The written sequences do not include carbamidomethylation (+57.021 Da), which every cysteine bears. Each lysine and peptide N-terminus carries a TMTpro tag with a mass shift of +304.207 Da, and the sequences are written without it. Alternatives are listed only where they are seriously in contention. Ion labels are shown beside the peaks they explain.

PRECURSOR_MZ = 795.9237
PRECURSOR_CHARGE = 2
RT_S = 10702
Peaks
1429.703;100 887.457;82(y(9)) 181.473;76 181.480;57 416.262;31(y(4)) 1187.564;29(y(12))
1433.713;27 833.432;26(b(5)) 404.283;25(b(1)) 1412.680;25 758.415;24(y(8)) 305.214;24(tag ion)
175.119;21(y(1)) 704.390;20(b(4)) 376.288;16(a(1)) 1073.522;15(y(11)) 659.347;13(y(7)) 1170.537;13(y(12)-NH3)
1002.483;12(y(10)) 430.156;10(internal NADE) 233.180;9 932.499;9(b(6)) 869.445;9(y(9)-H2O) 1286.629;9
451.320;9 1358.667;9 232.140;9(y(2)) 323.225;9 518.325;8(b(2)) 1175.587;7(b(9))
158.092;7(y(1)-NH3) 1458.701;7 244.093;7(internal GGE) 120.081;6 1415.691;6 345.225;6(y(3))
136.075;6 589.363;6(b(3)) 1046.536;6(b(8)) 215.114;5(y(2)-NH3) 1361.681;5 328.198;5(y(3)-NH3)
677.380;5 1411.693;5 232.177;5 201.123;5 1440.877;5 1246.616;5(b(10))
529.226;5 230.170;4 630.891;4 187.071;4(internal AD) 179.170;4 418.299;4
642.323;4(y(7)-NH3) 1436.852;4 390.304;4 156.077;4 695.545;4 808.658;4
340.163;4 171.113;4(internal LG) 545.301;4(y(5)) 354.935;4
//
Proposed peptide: VNADEVGGEALGR (0.99)
Chemical formula: C60[13C]7H112N18[15N]2O24; Matched intensity: 52%; Bond coverage: 11 of 12

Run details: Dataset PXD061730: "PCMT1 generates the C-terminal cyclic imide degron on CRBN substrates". Species listed for the study: Homo sapiens and Mus musculus. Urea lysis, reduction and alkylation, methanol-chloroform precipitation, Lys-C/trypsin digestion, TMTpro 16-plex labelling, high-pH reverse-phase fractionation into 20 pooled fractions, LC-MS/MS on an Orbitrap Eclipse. Sample details: run type: fraction series; material: hippocampus; tmt channels: wild type and Crbn knockout mice (4 each); fraction: 10. The proteins were cleaved with trypsin. How were the spectra acquired? On Orbitrap Eclipse, using HCD.